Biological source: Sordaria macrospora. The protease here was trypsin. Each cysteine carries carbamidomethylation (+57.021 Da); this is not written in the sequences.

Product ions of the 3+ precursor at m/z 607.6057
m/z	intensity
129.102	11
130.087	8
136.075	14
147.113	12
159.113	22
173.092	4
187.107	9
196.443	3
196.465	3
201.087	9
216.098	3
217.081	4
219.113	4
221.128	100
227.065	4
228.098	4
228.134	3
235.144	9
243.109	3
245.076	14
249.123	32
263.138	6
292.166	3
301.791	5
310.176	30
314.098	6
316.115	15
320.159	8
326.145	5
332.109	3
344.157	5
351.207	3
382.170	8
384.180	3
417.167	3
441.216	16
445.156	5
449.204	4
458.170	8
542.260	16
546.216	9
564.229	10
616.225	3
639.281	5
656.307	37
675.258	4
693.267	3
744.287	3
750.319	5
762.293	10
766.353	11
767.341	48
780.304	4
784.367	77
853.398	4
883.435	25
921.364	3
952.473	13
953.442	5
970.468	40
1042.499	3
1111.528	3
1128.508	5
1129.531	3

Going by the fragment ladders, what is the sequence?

The precursor m/z of 607.6057 at charge 3+ translates to a neutral mass of 1819.795 Da.

y series, read from the C-terminus, starting from water plus a proton (19.018):
y1 147.113: +128.095 = K
y2 310.176: +163.063 = Y
y3 441.216: +131.040 = M
y4 542.260: +101.044 = T
y5 656.307: +114.047 = N
y6 784.367: +128.060 = Q
y7 883.435: +99.068 = V
y8 970.468: +87.033 = S
Difference between MH+ and the last y ion: 850.33 = a gap, left open

For the b series, read from the N-terminus and start from a proton (1.007):
b2 249.123: +248.116 = perhaps F + T (order unknown)
b3 320.159: +71.036 = A
b4 449.204: +129.045 = E
b5 564.229: +115.025 = D
b6 693.267: +129.038 = E
b7 780.304: +87.037 = S

Joining the ladders at b 780.304 and y 970.468: 71.04 = A

Sequence with mass gaps: [gap 248.116]AEDESASVQNTMYK.

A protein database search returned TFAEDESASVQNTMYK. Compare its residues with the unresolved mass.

- TF: calculated 248.116, observed 248.116
Whole peptide: calculated 1819.793 Da, measured 1819.795.

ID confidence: 99%
Identified fragments:
147.113: y1+
310.176: y2+
441.216: y3+
542.260: y4+
656.307: y5+
784.367: y6+
883.435: y7+
970.468: y8+
249.123: b2+
320.159: b3+
449.204: b4+
564.229: b5+
693.267: b6+
780.304: b7+
129.102: y1-H2O+
130.087: y1-NH3+
639.281: y5-NH3+
766.353: y6-H2O+
767.341: y6-NH3+
953.442: y8-NH3+
546.216: b5-H2O+
675.258: b6-H2O+
762.293: b7-H2O+
221.128: a2+
292.166: a3+
159.113: int(SV-CO)
173.092: int(AE-CO)
187.107: int(SV)
201.087: int(AE)
216.098: int(NT)
217.081: int(ES)
219.113: int(FA)
227.065: int(ED-H2O)
228.134: int(VQ)
243.109: int(QN)
245.076: int(ED)
314.098: int(DES-H2O)
316.115: int(AED)
326.145: int(QNT-H2O)
332.109: int(DES)
344.157: int(QNT)
445.156: int(AEDE)
136.075: imm. Y